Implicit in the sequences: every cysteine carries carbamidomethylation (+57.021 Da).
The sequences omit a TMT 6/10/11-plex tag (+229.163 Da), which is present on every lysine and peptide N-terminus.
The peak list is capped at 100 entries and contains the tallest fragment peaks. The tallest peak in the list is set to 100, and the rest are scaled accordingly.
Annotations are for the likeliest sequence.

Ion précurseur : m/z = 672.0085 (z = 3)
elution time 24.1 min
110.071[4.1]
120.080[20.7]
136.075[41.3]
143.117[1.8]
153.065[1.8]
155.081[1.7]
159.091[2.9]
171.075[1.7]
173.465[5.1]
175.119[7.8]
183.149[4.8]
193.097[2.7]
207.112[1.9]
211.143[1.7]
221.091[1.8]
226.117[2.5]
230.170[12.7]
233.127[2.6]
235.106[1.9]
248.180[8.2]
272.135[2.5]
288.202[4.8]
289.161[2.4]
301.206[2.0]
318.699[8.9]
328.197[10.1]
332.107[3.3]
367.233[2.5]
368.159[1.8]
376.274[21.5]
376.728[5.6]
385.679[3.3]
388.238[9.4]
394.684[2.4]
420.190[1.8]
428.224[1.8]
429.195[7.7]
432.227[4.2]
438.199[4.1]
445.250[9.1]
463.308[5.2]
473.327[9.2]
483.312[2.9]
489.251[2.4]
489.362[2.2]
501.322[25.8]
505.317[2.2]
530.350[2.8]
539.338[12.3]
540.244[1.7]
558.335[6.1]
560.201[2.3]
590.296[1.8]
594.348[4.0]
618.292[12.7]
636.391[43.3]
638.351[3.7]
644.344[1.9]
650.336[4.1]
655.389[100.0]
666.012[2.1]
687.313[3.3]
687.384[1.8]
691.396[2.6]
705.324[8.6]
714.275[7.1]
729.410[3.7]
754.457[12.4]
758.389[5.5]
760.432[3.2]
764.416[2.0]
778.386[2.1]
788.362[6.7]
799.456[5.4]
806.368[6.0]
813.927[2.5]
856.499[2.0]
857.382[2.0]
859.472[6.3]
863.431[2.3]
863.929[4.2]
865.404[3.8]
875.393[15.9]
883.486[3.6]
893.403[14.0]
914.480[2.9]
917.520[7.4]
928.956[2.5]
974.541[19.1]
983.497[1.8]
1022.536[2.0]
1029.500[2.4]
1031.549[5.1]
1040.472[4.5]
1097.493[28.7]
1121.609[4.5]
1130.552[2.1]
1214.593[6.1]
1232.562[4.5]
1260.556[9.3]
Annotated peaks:
* 175.119 = y1 +R
* 289.161 = y2 +N
* 445.250 = y4 +GV
* 558.335 = y5 +L
* 655.389 = y6 +P
* 328.197 = y6++
* 754.457 = y7 +V
* 917.520 = y8 +Y
* 974.541 = y9 +G
* 1121.609 = y10 +F
* 432.227 = b2 +SD
* 489.251 = b3 +G
* 618.292 = b4 +E
* 705.324 = b5 +S
* 806.368 = b6 +T
* 893.403 = b7 +S
* 1040.472 = b8 +F
* 1097.493 = b9 +G
* 1260.556 = b10 +Y
* 272.135 = y2-NH3
* 428.224 = y4-NH3
* 687.313 = b5-H2O
* 788.362 = b6-H2O
* 875.393 = b7-H2O
* 590.296 = a4
* 865.404 = a7
* 1232.562 = a10
* 183.149 = internal-PL-CO
* 193.097 = internal-GY-CO
* 207.112 = internal-SF-CO
* 211.143 = internal-PL
* 221.091 = internal-GY
* 235.106 = internal-SF
* 367.233 = internal-VPLG
* 368.159 = internal-FGY
* 120.080 = Imm-F
* 136.075 = Imm-Y
* 230.170 = cleaved tag
Best candidate: SDGESTSFGYVPLGVNR
P(correct): 0.99
Molecular formula: C85[13C]4H137N22[15N]O30 | Calculated monoisotopic mass: 2013.0006 Da | Precursor error: +1.5 ppm | Share of listed intensity explained: 56% | From protein: General negative regulator of transcription subunit 1 (CTHT_0042750, G0SAL9) | Protein positions: 2026-2042 | Neutral mass: 2013.004 Da | Order not fixed by the main ion series: S1-D2, G14-V15

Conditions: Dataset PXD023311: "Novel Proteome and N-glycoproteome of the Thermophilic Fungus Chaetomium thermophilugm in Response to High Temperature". Source species: Thermochaetoides thermophila. The sample: strain: CGMCC 3.17990; material: mycelium; medium: CCM medium; time: 3 days growth; temperature: 30, 50 and 55 °C mixed in one TMT set; fraction: 18. Protein digestion was performed with trypsin. Precursors were fragmented using HCD; instrument: Q Exactive Plus.